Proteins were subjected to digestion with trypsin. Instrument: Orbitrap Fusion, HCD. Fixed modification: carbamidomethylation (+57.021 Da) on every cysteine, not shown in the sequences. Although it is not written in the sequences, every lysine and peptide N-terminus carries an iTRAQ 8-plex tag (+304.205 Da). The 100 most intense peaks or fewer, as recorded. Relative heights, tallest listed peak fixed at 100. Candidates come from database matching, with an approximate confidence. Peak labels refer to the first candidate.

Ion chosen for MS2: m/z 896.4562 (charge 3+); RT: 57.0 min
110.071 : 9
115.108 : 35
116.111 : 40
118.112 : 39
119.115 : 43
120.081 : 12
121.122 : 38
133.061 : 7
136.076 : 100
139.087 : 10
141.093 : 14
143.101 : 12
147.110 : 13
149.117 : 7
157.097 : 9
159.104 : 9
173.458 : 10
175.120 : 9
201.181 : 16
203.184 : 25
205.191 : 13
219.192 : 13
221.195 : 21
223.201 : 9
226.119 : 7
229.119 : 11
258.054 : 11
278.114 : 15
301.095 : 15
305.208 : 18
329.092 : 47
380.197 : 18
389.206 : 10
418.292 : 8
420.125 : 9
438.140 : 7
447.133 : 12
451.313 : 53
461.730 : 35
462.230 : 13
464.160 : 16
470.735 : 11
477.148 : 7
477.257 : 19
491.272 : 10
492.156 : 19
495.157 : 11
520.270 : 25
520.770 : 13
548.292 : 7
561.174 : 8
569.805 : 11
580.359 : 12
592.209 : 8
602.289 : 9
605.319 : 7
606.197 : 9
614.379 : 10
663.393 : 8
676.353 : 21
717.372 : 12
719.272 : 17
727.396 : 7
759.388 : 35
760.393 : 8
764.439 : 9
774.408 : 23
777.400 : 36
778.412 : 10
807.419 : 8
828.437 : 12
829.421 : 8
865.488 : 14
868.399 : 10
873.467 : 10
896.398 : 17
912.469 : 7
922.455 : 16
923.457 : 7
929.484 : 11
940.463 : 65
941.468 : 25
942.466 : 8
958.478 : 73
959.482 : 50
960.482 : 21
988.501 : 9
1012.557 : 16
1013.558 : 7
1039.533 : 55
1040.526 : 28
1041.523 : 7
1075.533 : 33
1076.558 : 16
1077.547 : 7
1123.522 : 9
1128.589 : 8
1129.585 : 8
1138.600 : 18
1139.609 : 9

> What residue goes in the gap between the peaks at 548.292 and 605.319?
Gap: 57.027 | Match: glycine (G) | Residue mass: 57.021

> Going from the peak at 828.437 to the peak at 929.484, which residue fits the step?
The residue matching the gap of 101.047 is threonine (T), residue mass 101.048.

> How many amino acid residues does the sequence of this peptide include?
Residues: 20.

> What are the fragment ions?
- 451.31: y1
- 580.36: y2
- 727.40: y3
- 828.44: y4
- 929.48: y5
- 1076.56: y6
- 477.26: b2
- 548.29: b3
- 605.32: b4
- 676.35: b5
- 777.40: b6
- 940.46: b7
- 1039.53: b8
- 1138.60: b9
- 663.39: y3-CH4SO
- 764.44: y4-CH4SO
- 865.49: y5-CH4SO
- 912.47: y5-NH3
- 1012.56: y6-CH4SO
- 759.39: b6-H2O
- 922.46: b7-H2O
- 136.08: Imm-Y
- 115.11: reporter
- 116.11: reporter
- 118.11: reporter
- 119.12: reporter
- 121.12: reporter
- 760.39: b6-H2O iso1
- 923.46: b7-H2O iso1
- 941.47: b7 iso1
- 942.47: b7 iso2
- 1013.56: y6-CH4SO iso1
- 1139.61: b9 iso1

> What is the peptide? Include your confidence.
GDAGATYVVESTGVFTTM[Oxidation]EK (prob. 99%)

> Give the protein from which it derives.
Glyceraldehyde-3-phosphate dehydrogenase (GAPDH, P00355), residues 86 to 105 (other genes whose proteins hold it: 3).

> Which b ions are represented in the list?
b2, b3, b4, b5, b6, b7, b8 and b9.

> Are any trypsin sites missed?
Zero.

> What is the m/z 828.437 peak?
The identity of the m/z 828.437 peak is y4: the last 4 residues (TMEK), charge 1+.